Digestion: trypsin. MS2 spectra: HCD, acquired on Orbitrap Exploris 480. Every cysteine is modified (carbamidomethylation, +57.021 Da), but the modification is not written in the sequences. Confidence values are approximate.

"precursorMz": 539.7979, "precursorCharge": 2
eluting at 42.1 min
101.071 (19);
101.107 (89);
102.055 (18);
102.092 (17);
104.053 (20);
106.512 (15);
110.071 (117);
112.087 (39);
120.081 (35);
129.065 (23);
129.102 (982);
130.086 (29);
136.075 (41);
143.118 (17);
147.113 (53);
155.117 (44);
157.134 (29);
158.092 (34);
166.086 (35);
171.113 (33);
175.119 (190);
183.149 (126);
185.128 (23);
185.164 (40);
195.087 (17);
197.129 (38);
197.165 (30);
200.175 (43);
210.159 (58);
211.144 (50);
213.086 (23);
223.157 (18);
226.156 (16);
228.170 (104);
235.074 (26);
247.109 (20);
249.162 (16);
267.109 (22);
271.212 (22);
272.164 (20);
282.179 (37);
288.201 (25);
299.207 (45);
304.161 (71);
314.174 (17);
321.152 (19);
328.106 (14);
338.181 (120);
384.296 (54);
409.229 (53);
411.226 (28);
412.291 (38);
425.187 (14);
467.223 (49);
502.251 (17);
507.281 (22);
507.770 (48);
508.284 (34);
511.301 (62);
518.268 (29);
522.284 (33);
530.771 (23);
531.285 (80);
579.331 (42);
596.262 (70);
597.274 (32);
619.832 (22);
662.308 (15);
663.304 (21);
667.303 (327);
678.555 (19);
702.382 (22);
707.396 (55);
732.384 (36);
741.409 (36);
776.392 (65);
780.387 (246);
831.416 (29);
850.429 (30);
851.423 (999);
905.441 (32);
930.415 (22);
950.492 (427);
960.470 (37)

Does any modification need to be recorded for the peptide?
No modifications to list.

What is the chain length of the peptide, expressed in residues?
Residues: 9.

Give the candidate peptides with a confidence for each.
KVAIAEEYR
Match probability: 99%

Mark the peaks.
175.119 y1; 338.181 y2; 467.223 y3; 596.262 y4; 667.303 y5; 780.387 y6; 851.423 y7; 950.492 y8; 228.170 b2; 299.207 b3; 412.291 b4; 741.409 b7; 158.092 y1-NH3; 321.152 y2-NH3; 210.159 b2-H2O; 211.144 b2-NH3; 282.179 b3-NH3; 101.107 a1; 200.175 a2; 271.212 a3; 384.296 a4; 531.285 prec-NH3^2+; 143.118 internal-VA-CO; 157.134 internal-AI-CO; 171.113 internal-VA; 185.128 internal-AI; 102.055 Imm-E; 112.087 Imm-R-NH3; 136.075 Imm-Y

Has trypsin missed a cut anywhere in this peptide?
1, namely after K1.

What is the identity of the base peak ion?
Assignment for m/z 851.423: y7, i.e. the last 7 residues (AIAEEYR), charge 1+.

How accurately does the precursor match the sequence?
Theoretical m/z 539.7982; mass error -0.6 ppm.